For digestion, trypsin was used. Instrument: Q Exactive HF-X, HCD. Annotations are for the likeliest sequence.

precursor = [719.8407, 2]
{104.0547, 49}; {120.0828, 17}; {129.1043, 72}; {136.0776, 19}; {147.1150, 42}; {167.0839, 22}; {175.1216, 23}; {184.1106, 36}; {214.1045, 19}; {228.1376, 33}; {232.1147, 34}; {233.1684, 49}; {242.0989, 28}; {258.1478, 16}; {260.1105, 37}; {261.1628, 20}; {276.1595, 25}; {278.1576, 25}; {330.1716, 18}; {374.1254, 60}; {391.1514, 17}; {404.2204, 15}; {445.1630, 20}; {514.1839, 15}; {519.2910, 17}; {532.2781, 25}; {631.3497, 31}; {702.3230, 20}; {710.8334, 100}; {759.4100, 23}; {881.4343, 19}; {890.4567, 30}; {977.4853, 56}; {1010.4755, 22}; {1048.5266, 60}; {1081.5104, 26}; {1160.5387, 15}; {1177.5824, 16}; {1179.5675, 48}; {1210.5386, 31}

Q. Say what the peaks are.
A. 147.1150: y1 +K; 276.1595: y2 +E; 404.2204: y3 +Q; 532.2781: y4 +Q; 631.3497: y5 +V; 759.4100: y6 +Q; 890.4567: y7 +M; 977.4853: y8 +S; 1048.5266: y9 +A; 1179.5675: y10 +M; 260.1105: b2 +QM; 391.1514: b3 +M; 129.1043: y1-H2O; 258.1478: y2-H2O; 242.0989: b2-H2O; 374.1254: b3-NH3; 445.1630: b4-NH3; 232.1147: a2; 710.8334: prec-H2O 2+; 228.1376: int QV; 104.0547: imm(M)

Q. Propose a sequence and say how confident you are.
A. QMMASMQVQQEK
Reliability: 0.99

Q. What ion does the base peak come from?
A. Ion: prec-H2O 2+. m/z: 710.8334. Corresponds to the whole peptide after loss of water.

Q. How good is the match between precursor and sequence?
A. Error in ppm: +17.6 (calculated m/z 719.8280).

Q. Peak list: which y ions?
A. y1, y2, y3, y4, y5, y6, y7, y8, y9 and y10.

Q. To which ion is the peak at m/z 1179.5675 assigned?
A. Assignment for m/z 1179.5675: y10, i.e. the last 10 residues (MASMQVQQEK), charge 1+.